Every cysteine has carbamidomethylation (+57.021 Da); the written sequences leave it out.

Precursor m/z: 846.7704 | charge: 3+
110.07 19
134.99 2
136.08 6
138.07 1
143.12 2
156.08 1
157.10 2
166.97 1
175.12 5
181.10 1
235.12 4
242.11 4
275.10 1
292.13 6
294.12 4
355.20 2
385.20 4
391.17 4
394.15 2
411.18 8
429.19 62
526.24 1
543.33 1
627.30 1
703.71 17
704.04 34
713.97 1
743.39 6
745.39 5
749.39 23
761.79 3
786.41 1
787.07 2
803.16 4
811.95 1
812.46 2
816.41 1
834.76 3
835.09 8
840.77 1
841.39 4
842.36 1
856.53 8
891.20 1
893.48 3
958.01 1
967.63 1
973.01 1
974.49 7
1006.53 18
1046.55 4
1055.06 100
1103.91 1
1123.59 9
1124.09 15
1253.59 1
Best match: YQHPPEYGAARPAQDISLPLSAR via the M+1 peak
ID confidence: fairly confident
Competing matches: -
PTMs: none | Formula: C113H173N33O34 | Monoisotopic mass: 2536.2823 Da | Matched intensity: 82% | Backbone bonds with an ion: 9 of 22 | From protein: Angiomotin (AMOT, Q4VCS5) | Protein positions: 281-303 | Protein's organism: Homo sapiens | Order taken from the database: Y1-Q2, G8-D15, I16-L18, P19-A22
Assignments: 110.07 = Imm-H | 136.08 = Imm-Y | 175.12 = y(1) | 235.12 = int. HP | 275.10 = b(2)-NH3 | 292.13 = b(2) | 411.18 = b(3)-H2O | 429.19 = b(3) | 526.24 = b(4) | 543.33 = y(5) | 703.71 = y(20)³⁺ | 704.04 = y(20)³⁺ 13C | 749.39 = y(21)³⁺ | 811.95 = y(16)²⁺ | 812.46 = y(16)²⁺ 13C | 840.77 = prec-NH3³⁺ | 841.39 = b(15)²⁺ | 856.53 = y(8) | 893.48 = y(17)²⁺ | 958.01 = y(18)²⁺ | 1006.53 = y(19)²⁺ | 1046.55 = y(20)-NH3²⁺ | 1055.06 = y(20)²⁺ | 1123.59 = y(21)²⁺ | 1124.09 = y(21)²⁺ 13C

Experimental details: The sample derives from Homo sapiens. Sample details: strain: U2OS; material: cells; extract: SUMO-modified peptides enriched; method: Q Exactive HF, unfractionated; fraction: unfractionated. The proteins were cleaved with trypsin. Fragmented by HCD.